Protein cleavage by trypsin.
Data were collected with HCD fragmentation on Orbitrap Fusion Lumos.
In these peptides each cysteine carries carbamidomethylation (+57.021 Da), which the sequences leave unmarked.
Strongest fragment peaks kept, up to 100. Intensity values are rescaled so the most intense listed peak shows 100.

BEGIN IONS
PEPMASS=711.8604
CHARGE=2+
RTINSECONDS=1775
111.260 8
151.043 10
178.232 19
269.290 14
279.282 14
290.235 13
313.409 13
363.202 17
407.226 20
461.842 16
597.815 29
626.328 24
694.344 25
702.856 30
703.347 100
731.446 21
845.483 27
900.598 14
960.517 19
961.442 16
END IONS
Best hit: GNGPHDNGVIVSTR, 0.99
Mods: none
Chemical formula: C58H95N21O21
Precursor error: +3.6 ppm
Bond coverage: 7 of 13
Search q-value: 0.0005
Neutral mass: 1421.706 Da
Ions assigned:
y3 363.202
y11^2+ 597.815
y12^2+ 626.328
prec-H2O^2+ 702.856
prec-NH3^2+ 703.347
y7 731.446
y8 845.483
y9 960.517
b10 961.442